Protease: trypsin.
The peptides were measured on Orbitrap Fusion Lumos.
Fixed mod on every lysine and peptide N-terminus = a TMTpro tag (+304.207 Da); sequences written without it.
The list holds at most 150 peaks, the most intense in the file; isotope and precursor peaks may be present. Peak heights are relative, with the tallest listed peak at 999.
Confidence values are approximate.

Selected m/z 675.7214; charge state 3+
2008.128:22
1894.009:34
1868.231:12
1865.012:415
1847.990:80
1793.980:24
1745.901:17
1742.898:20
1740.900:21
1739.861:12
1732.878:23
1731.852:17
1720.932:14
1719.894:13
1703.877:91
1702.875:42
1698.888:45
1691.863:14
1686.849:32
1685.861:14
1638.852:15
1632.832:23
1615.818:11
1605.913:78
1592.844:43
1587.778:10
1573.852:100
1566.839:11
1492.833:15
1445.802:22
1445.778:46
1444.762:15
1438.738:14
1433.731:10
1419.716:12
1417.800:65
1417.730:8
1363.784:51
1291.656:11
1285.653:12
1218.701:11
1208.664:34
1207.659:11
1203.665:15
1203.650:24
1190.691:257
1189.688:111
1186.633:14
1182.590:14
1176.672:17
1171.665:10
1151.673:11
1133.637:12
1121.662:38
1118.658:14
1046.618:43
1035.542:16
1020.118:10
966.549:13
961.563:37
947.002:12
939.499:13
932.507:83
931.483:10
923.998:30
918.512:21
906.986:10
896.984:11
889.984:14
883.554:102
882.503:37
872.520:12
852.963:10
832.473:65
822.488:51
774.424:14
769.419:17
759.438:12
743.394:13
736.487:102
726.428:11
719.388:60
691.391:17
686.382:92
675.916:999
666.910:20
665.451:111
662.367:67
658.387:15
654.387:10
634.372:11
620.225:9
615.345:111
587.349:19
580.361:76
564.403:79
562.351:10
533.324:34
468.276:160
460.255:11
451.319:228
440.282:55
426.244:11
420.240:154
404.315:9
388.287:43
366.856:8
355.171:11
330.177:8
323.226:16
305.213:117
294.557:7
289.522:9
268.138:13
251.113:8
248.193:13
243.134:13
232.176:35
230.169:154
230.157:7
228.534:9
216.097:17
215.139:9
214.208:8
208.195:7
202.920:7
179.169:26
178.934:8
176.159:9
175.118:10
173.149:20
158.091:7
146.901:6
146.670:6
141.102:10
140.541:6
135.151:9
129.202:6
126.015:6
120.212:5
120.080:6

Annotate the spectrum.
y1 +K at 451.319, y2 +E at 580.361, y4 +LE at 822.488, y9 at 1363.784, y10 +E at 1492.833, y11 +L at 1605.913, b1 +D at 420.240, b2 +L at 533.324, b3 +E at 662.367, b4 +G at 719.388, b5 +L at 832.473, b8 +SQR at 1203.665, b10 +LE at 1445.802, y2-H2O at 562.351, y3-H2O at 691.391, y5-NH3 at 961.563, b8-NH3 at 1186.633, a3 at 634.372, a10 at 1417.800, cleaved tag at 305.213, reporter at 135.151

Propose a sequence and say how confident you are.
DLEGLSQRLEEK
Probability correct: 0.99
Competing matches: -

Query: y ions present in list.
y1, y2, y4, y9, y10 and y11.

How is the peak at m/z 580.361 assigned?
m/z 580.361: y2, the last 2 residues (EK), charge 1+.

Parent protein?
Myosin-9 (Myh9, Q8VDD5), residues 1393 to 1404.

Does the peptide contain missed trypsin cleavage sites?
Total missed: 1 (after R8).